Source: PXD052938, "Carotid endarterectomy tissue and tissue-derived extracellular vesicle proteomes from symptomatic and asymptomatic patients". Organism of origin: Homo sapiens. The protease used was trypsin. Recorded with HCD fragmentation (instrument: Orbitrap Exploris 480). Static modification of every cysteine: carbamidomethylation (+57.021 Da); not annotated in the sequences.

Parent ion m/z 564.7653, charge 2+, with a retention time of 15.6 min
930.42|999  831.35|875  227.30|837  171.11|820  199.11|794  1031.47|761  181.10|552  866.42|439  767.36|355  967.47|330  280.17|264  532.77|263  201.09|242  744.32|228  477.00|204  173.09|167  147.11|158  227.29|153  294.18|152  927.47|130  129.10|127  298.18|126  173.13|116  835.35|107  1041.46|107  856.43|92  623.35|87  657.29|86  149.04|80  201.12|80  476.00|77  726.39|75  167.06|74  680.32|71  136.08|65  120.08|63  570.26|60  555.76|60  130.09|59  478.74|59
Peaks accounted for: y1 +K 147.11, y2 +F 294.18, y4 +M[+15.9949]E 570.26, y5 +S 657.29, y6 +S 744.32, y7 +S 831.35, y8 +V 930.42, y9 +T 1031.47, b2 +PT 199.11, b3 +V 298.18, b8 835.35, y1-H2O 129.10, y1-NH3 130.09, y6-CH4SO 680.32, y7-CH4SO 767.36, y8-CH4SO 866.42, y9-CH4SO 967.47, b2-H2O 181.10, b3-H2O 280.17, a2 171.11, p-CH4SO++ 532.77, p-H2O++ 555.76, internal TV-CO 173.13, internal TV 201.12, Imm-F 120.08
Potential peptides:
1. PTVSSSM[+15.9949]EFK (prob. 0.99)
Calculated mass: 1127.5169 Da; Backbone bonds with an ion: 8 of 9; Protein: Apolipoprotein B-100 (APOB, P04114); Observed mass: 1127.516 Da; Order not shown by the fragments: M7-E8